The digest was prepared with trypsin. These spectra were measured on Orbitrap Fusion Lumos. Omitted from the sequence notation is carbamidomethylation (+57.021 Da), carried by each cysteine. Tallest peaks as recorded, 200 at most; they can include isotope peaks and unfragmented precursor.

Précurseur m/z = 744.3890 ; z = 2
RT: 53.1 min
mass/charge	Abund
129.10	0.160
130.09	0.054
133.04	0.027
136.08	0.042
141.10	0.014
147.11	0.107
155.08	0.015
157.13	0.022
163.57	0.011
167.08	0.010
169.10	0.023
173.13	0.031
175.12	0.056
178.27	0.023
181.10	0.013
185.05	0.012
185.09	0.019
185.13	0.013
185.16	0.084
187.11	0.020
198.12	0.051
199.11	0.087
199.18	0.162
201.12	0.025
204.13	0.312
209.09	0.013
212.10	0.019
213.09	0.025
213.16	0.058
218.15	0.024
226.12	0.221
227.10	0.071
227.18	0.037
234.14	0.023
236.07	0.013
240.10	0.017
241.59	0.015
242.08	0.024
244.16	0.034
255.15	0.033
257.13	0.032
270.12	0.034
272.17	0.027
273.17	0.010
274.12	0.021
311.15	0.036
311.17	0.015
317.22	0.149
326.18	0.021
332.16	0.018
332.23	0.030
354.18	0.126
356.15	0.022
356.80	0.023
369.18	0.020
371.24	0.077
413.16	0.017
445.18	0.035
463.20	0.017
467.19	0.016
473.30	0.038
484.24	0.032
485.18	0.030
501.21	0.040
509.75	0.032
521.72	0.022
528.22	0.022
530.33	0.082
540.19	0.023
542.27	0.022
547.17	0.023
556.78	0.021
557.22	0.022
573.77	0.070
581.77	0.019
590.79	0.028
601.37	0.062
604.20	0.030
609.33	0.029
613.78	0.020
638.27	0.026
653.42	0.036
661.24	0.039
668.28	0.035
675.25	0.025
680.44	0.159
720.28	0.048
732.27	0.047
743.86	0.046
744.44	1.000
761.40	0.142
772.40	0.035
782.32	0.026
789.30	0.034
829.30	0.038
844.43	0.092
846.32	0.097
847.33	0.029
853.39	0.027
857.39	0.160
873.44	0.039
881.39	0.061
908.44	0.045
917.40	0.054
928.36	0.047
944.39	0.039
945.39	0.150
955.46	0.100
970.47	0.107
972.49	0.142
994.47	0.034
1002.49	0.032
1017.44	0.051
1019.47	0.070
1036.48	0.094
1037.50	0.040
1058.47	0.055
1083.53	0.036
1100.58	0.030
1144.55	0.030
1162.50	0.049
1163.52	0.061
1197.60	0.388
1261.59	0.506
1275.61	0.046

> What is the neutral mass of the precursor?
Applying (m/z − 1.00728) × 2 yields 1486.763 Da.

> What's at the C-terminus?
Lysine, symbol K.

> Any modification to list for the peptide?
Yes, list oxidation on M6.

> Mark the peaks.
| m/z | ion |
|---|---|
| 147.11 | y1 |
| 204.13 | y2 |
| 317.22 | y3 |
| 473.30 | y5 |
| 530.33 | y6 |
| 601.37 | y7 |
| 761.40 | y8 |
| 908.44 | y9 |
| 1036.48 | y10 |
| 1261.59 | y12 |
| 227.18 | b2 |
| 130.09 | y1-17 |
| 187.11 | y2-17 |
| 844.43 | y9-64 |
| 972.49 | y10-64 |
| 1019.47 | y10-17 |
| 1197.60 | y12-64 |
| 199.18 | a2 |
| 354.18 | internal PQQ |
| 501.21 | internal PQQM(+15.99) |
| 133.04 | imm. C(cam) |

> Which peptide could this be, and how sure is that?
1) IIPQQM(+15.99)CAGGVIGK - confident, 99%

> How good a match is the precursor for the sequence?
Referenced to the computed m/z of 744.3891, the error is -0.1 ppm.